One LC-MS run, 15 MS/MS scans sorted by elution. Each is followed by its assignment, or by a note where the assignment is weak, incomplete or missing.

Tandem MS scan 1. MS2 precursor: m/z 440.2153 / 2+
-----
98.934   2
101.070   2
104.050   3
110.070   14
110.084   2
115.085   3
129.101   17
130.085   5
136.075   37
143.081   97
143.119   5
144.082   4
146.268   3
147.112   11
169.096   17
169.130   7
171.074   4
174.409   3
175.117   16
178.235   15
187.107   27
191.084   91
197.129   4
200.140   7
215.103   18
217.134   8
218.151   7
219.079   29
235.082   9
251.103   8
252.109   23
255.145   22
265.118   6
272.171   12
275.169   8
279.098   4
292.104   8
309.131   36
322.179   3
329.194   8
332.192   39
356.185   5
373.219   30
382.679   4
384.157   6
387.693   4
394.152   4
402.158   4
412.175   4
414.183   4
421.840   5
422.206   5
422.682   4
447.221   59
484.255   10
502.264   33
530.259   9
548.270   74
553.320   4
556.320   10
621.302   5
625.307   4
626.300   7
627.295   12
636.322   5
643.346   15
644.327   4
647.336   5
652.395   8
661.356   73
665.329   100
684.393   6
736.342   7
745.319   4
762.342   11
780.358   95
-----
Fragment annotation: a2 191.084, y6 548.270, y7 661.356, y5 447.221, y4 332.192, b2 219.079, y1-H2O 129.101, y7-H2O 643.346, y1 147.112, y6-H2O 530.259, y3 275.169, y2 218.151, y2-H2O 200.140, y1-NH3 130.085, y7-NH3 644.327, y8-H2O^2 387.693, y7-H2O^2 322.179, imm. M 104.050
Rank 1: SMLTN[Deamidated]GGAK
Estimated confidence: confident, 99%
Matched intensity: 36%
Stretches of unproven order: S1-M2

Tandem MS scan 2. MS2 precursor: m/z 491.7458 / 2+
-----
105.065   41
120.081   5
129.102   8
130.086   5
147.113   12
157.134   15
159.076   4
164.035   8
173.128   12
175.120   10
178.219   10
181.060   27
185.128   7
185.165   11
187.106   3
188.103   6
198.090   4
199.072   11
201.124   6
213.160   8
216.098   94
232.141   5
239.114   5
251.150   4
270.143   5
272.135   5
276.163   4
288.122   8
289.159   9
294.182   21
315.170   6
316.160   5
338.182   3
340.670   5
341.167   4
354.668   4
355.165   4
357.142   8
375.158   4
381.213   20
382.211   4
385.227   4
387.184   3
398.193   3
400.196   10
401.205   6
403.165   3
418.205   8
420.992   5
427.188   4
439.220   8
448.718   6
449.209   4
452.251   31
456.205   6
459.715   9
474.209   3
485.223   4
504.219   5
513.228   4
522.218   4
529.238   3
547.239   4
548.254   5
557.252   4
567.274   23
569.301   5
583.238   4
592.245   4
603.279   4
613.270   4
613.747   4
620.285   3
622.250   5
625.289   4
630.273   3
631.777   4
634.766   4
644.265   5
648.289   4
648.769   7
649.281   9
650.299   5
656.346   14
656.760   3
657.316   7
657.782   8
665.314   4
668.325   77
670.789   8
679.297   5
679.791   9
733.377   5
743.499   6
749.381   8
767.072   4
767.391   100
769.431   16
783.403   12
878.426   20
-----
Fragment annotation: y7 767.391, b2 216.098, y6 668.325, y4 452.251, y5 567.274, y2 294.182, y3 381.213, y8-NH3 878.426, y1 147.113, int. VT-CO 173.128, b2-NH3 199.072, y7-H2O 749.381, y8-H2O^2 439.220, y1-H2O 129.102, a2 188.103, b3 315.170, int. VT 201.124, imm. F 120.081, y1-NH3 130.086, b2-H2O 198.090, int. AS 159.076, b5-H2O 513.228
Rank 1: SQVTDASFK
Estimated confidence: confident, 99%
Matched intensity: 49%
From protein: Thioredoxin (trxA, P50254)
Stretches of unproven order: S1-Q2

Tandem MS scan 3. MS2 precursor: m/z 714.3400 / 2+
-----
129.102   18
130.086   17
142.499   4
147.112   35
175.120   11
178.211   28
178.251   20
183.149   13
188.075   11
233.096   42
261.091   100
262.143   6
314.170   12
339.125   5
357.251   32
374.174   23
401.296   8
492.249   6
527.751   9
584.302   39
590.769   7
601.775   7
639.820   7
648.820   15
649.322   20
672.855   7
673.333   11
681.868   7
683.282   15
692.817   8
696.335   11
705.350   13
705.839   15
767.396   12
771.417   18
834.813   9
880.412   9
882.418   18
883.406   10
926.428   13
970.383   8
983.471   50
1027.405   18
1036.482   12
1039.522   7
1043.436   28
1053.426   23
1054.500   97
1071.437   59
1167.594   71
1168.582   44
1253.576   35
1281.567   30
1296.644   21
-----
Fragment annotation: b2 261.091, y10 1054.500, y11 1167.594, b10 1071.437, y9 983.471, a2 233.096, y11^2 584.302, a12 1253.576, y1 147.112, y3 357.251, b12 1281.567, a10 1043.436, b3 374.174, b10-H2O 1053.426, y12 1296.644, y12^2+i 649.322, y1-H2O 129.102, y8 882.418, y1-NH3 130.086, y12^2 648.820, y10-H2O 1036.482, y7 767.396, int. EIA 314.170, y10^2 527.751, b9 970.383, y12-H2O^2 639.820
Rank 1: MEIATDEASTPIK, carrying a sodium ion in place of a proton (+21.982 Da) at an undetermined site
Estimated confidence: fairly confident, 90%
From protein: Uncharacterized protein (I4F81_012472, A0ACC3CIR9)

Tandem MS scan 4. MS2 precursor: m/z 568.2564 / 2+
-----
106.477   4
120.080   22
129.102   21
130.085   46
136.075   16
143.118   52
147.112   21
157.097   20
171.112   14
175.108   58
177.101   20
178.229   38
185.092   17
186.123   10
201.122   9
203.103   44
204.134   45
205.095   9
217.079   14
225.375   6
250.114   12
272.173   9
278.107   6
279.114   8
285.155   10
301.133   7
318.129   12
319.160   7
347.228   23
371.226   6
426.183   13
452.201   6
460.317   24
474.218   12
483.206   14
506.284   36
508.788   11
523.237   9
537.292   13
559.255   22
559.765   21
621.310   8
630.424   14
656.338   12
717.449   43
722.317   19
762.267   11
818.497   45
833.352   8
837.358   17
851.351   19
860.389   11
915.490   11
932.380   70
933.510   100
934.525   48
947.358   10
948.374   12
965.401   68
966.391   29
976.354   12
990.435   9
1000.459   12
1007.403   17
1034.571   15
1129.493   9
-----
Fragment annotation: b8 932.380, y8 965.401, a2 143.118, y1-NH3 130.085, y2 204.134, imm. F 120.080, y5 559.255, y1-H2O 129.102, y1 147.112, y6 722.317, y7 851.351, imm. Y 136.075, b2 171.112, y8^2 483.206, y7^2 426.183, y8-NH3 948.374, b3 285.155, y2-H2O 186.123, y7-H2O 833.352
Rank 1: GLNEYAFDGK, carrying a sodium ion in place of a proton (+21.982 Da) at an undetermined site
Estimated confidence: fairly confident, 90%
From protein: Uncharacterized protein (I4F81_012472, A0ACC3CIR9)

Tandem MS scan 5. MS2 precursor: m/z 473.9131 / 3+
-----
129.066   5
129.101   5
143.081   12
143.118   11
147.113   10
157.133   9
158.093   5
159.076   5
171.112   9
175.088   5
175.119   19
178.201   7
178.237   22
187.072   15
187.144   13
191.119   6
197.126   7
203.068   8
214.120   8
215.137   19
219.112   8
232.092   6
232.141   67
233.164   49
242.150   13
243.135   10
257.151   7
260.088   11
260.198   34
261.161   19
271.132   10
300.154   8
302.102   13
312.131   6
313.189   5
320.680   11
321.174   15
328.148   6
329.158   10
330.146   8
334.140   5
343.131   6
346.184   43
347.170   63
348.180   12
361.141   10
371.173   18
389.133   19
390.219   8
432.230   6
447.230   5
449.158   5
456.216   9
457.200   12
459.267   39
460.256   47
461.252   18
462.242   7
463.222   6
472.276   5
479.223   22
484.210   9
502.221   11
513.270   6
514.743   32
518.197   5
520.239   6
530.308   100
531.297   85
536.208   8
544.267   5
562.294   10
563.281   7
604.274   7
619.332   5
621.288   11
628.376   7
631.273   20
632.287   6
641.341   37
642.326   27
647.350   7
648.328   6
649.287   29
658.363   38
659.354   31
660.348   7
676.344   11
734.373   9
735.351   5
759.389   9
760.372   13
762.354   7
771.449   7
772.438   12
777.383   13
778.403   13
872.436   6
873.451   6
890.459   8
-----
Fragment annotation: y5 530.308, y2 232.141, a2 233.164, y3 346.184, y4 459.267, y6 658.363, y6-NH3 641.341, b6 649.287, b6-H2O 631.273, int. SN[Deamidated]GE 389.133, b2 261.161, y1 175.119, y6-NH3^2 321.174, int. SN[Deamidated]G 260.088, a6 621.288, y3-NH3 329.158, int. GEL 300.154, y7 771.449, b5 520.239, b4 463.222, y1-NH3 158.093, int. LQA 313.189
Rank 1: FLSN[Deamidated]GELQAINGR
Estimated confidence: fairly confident, 95%
Matched intensity: 37%
From protein: C-phycocyanin alpha chain (cpcA, Q1XDA9)
Stretches of unproven order: F1-L2, S3-N4

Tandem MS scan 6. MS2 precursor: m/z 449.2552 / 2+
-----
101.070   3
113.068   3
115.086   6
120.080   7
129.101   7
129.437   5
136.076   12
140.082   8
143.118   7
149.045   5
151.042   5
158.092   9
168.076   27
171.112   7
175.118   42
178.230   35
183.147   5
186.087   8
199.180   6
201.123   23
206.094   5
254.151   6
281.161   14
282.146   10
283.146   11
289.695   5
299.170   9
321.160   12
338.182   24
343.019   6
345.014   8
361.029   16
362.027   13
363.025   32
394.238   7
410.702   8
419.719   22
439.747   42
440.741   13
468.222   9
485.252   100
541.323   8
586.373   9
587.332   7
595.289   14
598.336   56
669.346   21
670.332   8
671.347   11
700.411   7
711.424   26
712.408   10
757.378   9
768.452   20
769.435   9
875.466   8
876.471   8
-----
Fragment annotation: y3 485.252, y4 598.336, precursor-H2O^2 439.747, y1 175.118, b2-H2O 168.076, y5 711.424, y2 338.182, y6 768.452, b3-H2O 281.161, imm. Y 136.076, y2-NH3 321.160, b3-NH3 282.146, y3-NH3 468.222, a2 158.092, b3 299.170, b2 186.087, b5-H2O 541.323, int. GL 171.112, imm. F 120.080, b4-H2O 394.238, int. GL-CO 143.118, a1 101.070
Rank 1: QGLIFYR picked at isotope +1
Estimated confidence: confident, 99%
Matched intensity: 55%
Stretches of unproven order: none

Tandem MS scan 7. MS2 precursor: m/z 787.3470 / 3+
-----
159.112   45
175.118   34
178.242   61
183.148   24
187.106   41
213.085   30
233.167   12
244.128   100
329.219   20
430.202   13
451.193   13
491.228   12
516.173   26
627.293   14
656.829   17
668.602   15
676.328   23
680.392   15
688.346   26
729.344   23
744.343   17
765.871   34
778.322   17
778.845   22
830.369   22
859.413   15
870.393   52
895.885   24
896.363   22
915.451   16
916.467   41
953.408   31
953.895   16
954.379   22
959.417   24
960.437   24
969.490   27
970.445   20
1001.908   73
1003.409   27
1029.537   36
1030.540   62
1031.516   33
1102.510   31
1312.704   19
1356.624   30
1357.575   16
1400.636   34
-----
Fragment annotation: b3 244.128, y20^2 1001.908, y9 870.393, a2 159.112, b2 187.106, y1 175.118, b10 1003.409, int. PDMGD 516.173, y5 491.228
Rank 1: SVGLPDMGDMGNSEVGHNAMGAGR picked at isotope +1
Estimated confidence: fairly confident, 90%
Matched intensity: 30%
From protein: Uncharacterized protein (I4F81_008770, A0ACC3C7Q0)
Stretches of unproven order: S1-V2, P5-M10, G11-V15, G16-A19, M20-G23

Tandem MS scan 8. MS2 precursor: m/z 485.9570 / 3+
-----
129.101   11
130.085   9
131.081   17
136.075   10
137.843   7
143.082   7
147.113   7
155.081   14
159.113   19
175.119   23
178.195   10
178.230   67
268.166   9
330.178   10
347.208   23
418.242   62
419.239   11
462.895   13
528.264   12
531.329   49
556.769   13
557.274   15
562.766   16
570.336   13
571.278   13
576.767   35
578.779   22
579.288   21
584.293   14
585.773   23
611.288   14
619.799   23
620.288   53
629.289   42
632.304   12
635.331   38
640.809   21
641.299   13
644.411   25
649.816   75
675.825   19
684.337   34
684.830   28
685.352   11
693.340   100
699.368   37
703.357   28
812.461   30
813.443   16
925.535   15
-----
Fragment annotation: y4 418.242, y5 531.329, b6 699.368, b7 812.461, y6 644.411, y1 175.119, y3 347.208, b8 925.535, b5 570.336, y3-NH3 330.178
Rank 1: KVDQVEILIATAR
Estimated confidence: confident, 99%
Matched intensity: 24%
Stretches of unproven order: K1-V5, T11-A12

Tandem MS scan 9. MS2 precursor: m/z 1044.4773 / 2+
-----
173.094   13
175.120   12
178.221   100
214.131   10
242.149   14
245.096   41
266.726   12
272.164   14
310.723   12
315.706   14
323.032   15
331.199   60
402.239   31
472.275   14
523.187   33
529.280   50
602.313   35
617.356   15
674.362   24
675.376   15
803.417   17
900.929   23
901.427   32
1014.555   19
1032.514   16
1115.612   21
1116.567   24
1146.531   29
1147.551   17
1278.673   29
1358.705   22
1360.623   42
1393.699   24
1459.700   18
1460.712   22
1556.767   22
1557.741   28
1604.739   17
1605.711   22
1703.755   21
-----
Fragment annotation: -
Rank 1: unassigned

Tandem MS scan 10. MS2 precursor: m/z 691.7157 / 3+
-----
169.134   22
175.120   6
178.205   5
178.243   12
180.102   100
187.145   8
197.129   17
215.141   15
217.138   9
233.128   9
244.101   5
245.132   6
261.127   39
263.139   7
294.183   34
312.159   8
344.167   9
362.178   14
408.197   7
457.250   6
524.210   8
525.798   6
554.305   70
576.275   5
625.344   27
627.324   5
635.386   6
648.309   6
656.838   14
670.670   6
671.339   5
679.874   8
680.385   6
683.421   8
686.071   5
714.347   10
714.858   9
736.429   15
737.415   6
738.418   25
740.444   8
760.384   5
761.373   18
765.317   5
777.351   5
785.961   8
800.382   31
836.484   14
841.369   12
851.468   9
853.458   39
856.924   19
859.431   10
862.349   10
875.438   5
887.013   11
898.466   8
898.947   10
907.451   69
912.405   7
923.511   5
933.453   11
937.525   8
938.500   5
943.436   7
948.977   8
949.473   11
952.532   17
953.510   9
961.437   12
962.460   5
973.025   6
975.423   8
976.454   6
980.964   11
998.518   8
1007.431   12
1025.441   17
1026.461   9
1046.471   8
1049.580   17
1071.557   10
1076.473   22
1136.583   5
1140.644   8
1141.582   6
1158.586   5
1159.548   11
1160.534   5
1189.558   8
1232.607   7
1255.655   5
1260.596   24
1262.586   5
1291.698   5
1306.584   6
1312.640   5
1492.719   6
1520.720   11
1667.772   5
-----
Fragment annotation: y15^2 736.429, y17^2 836.484, y18^2 887.013, y16^2 785.961, y19^2 937.525, y14^2 679.874, y7 683.421, y8 740.444, y20^2 973.025, y1 175.120
Rank 1: GAATTTVITLPEGVGPGAIIGR with a sodium ion in place of a proton (+21.982 Da); the site is not settled
Estimated confidence: tentative, 40%

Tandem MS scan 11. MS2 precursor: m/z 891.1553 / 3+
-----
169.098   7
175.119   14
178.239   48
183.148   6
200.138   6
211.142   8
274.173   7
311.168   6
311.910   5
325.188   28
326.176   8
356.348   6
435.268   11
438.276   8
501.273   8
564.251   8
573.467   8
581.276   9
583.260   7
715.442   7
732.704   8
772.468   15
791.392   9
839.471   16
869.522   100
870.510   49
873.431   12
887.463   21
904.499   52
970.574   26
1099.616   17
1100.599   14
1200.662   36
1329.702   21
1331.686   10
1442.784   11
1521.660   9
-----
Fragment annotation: y9 869.522, b8 904.499, y12 1200.662, int. PLN 325.188, y10 970.574, b8-NH3 887.463, y13 1329.702, y11 1099.616, y8 772.468, y1 175.119, y9^2 435.268, y14 1442.784, b5 581.276, b7 791.392, b9^2 501.273, b5-NH3 564.251, int. PL 211.142, y7 715.442, int. PL-CO 183.148, b3-H2O 311.168
Rank 1: QSLHDPLLPLNIETETPGGVVATLR picked at isotope +1
Estimated confidence: confident, 99%
Matched intensity: 64%
From protein: Uncharacterized protein (I4F81_005355, A0ACC3BYY6)
Stretches of unproven order: Q1-D5, P6-L7, L10-N11, G19-L24

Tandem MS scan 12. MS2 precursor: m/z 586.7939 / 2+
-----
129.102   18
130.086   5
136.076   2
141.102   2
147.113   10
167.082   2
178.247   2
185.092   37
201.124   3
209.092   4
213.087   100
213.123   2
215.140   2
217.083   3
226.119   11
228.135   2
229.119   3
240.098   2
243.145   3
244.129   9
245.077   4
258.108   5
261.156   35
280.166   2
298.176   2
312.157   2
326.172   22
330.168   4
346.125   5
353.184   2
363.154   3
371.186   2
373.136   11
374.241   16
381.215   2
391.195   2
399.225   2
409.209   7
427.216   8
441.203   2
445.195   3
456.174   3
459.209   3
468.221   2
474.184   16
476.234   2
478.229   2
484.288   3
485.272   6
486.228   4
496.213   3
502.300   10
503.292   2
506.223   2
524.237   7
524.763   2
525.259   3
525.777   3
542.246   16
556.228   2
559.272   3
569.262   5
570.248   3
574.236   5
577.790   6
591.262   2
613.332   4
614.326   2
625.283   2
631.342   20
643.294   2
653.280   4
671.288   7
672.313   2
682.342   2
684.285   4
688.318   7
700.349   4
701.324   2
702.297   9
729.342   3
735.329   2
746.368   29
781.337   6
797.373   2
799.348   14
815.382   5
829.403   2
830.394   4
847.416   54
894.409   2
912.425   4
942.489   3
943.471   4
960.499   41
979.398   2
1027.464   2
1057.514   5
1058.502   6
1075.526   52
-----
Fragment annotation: b2 213.087, y7 847.416, y9 1075.526, y8 960.499, a2 185.092, y2 261.156, y6 746.368, b3 326.172, y5 631.342, y1-H2O 129.102, int. TDEQ 474.184, y3 374.241, b5 542.246, b7 799.348, int. DEQ 373.136, y1 147.113, y4 502.300, y2-NH3 244.129, b4 427.216, b6 671.288, b4-H2O 409.209, b5-H2O 524.237, y4-NH3 485.272, y9-NH3 1058.502, b7-H2O 781.337, precursor-H2O^2 577.790, int. TDE 346.125, int. EQ 258.108, y1-NH3 130.086, y9-H2O 1057.514, b6-H2O 653.280, int. DE 245.077, y5-H2O 613.332, b8 912.425, y8-NH3 943.471, y7-NH3 830.394, int. DLT 330.168, y4-H2O 484.288, int. DL 229.119, int. DL-CO 201.124, int. TD 217.083, y8-H2O 942.489, int. LTDE 459.209, y2-H2O 243.145, y6-NH3 729.342, int. DLTD 445.195, y7-H2O 829.403, a3 298.176, int. EQ-H2O 240.098, int. DLT-H2O 312.157, a6 643.294, int. IN 228.135, a4 399.225, int. LT 215.140
Rank 1: PDLTDEQINK
Estimated confidence: confident, 99%
Matched intensity: 83%
Stretches of unproven order: none

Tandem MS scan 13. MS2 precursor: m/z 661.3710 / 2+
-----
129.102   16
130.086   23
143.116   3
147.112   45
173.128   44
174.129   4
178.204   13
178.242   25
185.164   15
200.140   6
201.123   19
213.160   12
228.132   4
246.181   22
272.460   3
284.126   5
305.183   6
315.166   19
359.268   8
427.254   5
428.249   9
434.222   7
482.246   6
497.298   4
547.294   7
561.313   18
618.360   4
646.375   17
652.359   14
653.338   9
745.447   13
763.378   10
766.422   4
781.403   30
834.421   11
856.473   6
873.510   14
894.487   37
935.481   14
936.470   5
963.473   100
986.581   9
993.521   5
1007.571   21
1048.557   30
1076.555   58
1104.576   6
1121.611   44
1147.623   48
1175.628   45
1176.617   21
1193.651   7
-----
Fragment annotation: b9 963.473, b10 1076.555, a11 1147.623, b11 1175.628, y1 147.112, y10 1121.611, a2 173.128, y8 894.487, a10 1048.557, y7 781.403, y1-NH3 130.086, y2 246.181, y9 1007.571, b3 315.166, b2 201.123, y10^2 561.313, y1-H2O 129.102, int. LV-CO 185.164, y6 652.359, a9 935.481, int. LV 213.160, b4 428.249, y3 359.268, int. LN-CO 200.140, int. LLEA 427.254, int. LN 228.132, a2+i 174.129
Rank 1: SLNLLEAAELVK and a sodium ion in place of a proton (+21.982 Da), position not fixed by the fragments
Estimated confidence: fairly confident, 90%

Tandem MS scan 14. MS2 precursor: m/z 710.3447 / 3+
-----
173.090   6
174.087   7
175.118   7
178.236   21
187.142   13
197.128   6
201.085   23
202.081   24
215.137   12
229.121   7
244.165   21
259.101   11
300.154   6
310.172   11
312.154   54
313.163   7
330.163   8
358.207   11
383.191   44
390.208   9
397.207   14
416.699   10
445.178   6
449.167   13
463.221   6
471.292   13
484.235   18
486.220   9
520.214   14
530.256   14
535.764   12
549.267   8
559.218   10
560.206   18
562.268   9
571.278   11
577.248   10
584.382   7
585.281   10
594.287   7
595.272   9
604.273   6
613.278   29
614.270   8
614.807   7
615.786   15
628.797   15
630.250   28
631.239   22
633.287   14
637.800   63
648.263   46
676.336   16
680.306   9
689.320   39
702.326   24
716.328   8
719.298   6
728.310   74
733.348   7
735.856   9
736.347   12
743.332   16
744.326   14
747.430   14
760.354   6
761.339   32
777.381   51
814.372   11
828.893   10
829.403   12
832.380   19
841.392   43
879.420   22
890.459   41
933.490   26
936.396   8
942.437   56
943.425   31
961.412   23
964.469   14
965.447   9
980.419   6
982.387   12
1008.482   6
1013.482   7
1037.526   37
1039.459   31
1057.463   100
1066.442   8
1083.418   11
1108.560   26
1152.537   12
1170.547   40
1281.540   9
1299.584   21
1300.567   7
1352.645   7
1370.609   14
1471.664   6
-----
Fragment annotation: y8 933.490, b2 202.081, y15^2 879.420, y2 244.165, y17^2 964.469, y6 747.430, y4 471.292, b9 982.387, b10 1083.418, y3 358.207, b3 259.101, y14^2 828.893, y13^2 735.856, b7 716.328, y5 584.382, a2 174.087
Rank 1: NSGITWGEDTLGEYLINPK, carrying a sodium ion in place of a proton (+21.982 Da) at an undetermined site
Estimated confidence: tentative, 40%

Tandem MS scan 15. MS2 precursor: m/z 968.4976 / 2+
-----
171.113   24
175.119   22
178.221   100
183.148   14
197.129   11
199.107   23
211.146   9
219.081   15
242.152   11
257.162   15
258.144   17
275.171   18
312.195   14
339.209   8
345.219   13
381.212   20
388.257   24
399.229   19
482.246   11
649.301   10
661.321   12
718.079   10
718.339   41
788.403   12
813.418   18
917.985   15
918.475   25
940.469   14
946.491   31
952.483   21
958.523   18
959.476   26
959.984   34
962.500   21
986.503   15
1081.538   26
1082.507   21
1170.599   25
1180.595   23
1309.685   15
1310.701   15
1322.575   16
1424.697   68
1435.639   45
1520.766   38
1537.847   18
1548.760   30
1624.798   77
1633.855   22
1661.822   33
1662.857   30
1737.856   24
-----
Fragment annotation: y14 1624.798, y12 1424.697, b13 1435.639, y13-NH3 1520.766, precursor-NH3^2 959.984, b15 1661.822, b14 1548.760, y9 1081.538, precursor-H2O^2 959.476, b11 1170.599, y3 388.257, y15 1737.856, a2 171.113, b2 199.107, y10 1180.595, b4-H2O 381.212, b4 399.229, y2 275.171, y2-NH3 258.144, y2-H2O 257.162, y11 1309.685, y16^2 917.985, b3 312.195, int. PI-CO 183.148, int. LQ 242.152, int. PI 211.146
Rank 1: TPISIDEVESVENILQK + a sodium ion in place of a proton (+21.982 Da) (site open)
Estimated confidence: fairly confident, 90%
From protein: Ferredoxin-dependent glutamate synthase (gltB, M9PRB3)

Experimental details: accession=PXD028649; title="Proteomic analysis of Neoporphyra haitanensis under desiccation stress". This one is from Pyropia haitanensis. The study asks how the intertidal red alga Neoporphyra haitanensis responds at the protein level to desiccation and rehydration cycling. Thalli were air-dried to set relative water contents and then rehydrated. These runs compare fully hydrated thalli with thalli dried to 5% relative water content, using label-free proteomics. Freeze-dried thalli lysed in SDT buffer, acetone-precipitated, trypsin-digested, desalted; peptides fractionated and analysed by nano-LC (Easy-nLC 1200, PepMap C18) MS/MS on an Orbitrap Fusion Lumos; label-free quantification. Sample details: material: thalli; treatment: desiccation to 5% relative water content. Proteolytic enzyme: trypsin. Data were collected with HCD fragmentation on Orbitrap Fusion Lumos.